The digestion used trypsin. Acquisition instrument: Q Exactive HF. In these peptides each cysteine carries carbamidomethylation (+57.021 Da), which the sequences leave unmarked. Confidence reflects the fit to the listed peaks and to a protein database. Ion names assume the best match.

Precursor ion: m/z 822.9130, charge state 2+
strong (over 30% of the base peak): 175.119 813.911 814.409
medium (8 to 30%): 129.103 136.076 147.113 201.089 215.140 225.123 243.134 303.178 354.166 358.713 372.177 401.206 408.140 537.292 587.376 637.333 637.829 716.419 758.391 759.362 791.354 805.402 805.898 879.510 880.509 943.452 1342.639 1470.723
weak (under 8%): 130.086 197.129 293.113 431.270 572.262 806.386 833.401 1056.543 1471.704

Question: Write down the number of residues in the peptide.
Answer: Peptide length = 13 residues.

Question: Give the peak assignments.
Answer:
- 814.409: p-NH3^2
- 813.911: p-H2O^2
- 175.119: y1
- 716.419: y5
- 637.829: y10^2 isotope
- 637.333: y10^2
- 215.140: a2
- 303.178: y2
- 758.391: y12^2
- 1342.639: b11
- 243.134: b2
- 537.292: y8^2
- 201.089: internal-EA
- 372.177: b3
- 1470.723: b12
- 587.376: y4
- 943.452: y7-NH3
- 225.123: b2-H2O
- 354.166: b3-H2O
- 1056.543: y8-NH3
- 572.262: b5
- 431.270: y3

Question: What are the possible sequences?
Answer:
* ELEAELEDERKQR (near certain)

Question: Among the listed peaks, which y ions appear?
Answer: y1, y2, y3, y4, y5, y8, y10 and y12.